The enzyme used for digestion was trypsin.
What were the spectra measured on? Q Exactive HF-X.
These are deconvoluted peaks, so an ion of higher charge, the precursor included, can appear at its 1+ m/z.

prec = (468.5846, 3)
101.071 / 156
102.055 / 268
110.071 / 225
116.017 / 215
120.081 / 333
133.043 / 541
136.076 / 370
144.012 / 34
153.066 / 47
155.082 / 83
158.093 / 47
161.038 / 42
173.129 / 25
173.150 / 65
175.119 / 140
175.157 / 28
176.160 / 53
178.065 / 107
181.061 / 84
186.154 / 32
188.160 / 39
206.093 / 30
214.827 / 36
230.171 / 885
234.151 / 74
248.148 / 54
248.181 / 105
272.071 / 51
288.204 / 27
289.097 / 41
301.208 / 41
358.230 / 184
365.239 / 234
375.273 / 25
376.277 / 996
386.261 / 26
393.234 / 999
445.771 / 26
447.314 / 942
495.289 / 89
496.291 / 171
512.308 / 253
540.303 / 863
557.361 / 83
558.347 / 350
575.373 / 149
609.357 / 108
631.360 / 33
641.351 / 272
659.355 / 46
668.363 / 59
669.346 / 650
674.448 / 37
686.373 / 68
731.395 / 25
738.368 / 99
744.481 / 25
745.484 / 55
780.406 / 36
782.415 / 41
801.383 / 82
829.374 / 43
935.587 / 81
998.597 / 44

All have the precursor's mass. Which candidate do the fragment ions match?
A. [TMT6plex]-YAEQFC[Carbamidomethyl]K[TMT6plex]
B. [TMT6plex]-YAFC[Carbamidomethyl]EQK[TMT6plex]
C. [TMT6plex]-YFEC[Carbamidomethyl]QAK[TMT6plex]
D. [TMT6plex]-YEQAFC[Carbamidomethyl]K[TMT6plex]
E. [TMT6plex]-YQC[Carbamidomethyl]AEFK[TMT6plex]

Answer: C
Matched fragment ions of the b and y series: 2 for A, 2 for B, 7 for C, 2 for D and 2 for E.

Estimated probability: 0.99
What each peak is: 376.277 y1, 447.314 y2, 575.373 y3, 393.234 b1, 540.303 b2, 669.346 b3, 829.374 b4, 557.361 y3-H2O, 558.347 y3-NH3, 365.239 a1, 512.308 a2, 641.351 a3, 801.383 a4, 289.097 int. C[Carbamidomethyl]Q, 101.071 Imm-Q, 102.055 Imm-E, 120.081 Imm-F, 133.043 Imm-C(cam), 136.076 Imm-Y, 230.171 tag ion